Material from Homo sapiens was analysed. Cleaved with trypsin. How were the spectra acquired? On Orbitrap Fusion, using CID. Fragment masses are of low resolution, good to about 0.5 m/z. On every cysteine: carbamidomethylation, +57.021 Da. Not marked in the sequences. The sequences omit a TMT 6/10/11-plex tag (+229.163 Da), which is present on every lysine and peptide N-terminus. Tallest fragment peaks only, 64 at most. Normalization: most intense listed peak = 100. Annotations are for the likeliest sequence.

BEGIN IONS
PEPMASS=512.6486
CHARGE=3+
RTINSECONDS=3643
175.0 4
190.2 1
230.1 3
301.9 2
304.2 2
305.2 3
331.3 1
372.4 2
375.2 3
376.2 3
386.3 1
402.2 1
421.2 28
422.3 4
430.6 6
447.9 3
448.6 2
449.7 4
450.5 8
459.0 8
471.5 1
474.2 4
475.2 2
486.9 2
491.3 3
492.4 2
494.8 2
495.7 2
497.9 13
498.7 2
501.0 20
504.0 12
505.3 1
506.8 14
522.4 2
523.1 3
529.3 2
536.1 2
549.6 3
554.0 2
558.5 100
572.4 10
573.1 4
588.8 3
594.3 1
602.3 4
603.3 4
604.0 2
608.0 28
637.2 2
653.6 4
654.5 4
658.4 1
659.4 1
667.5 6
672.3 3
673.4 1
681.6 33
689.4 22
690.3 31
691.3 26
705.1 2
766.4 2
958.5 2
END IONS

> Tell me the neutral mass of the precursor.
A neutral mass of 1534.924 Da follows from (m/z − 1.00728) × 3.

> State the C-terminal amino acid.
It is arginine (R).

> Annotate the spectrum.
175.0 is y1 | 421.2 is y3 | 422.3 is y3 isotope | 501.0 is b5 2+ | 504.0 is y6 2+ | 506.8 is prec-H2O 3+ | 536.1 is y4 | 554.0 is y7 2+ | 558.5 is b6 2+ | 603.3 is y8 2+ | 608.0 is b7 2+ | 681.6 is b8 2+

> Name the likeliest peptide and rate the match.
TVVNKDVFR
Certainty: very strong
Could also be: none

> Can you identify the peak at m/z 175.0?
Ion y1 is the peak at m/z 175.0: the last residue (R), charge 1+.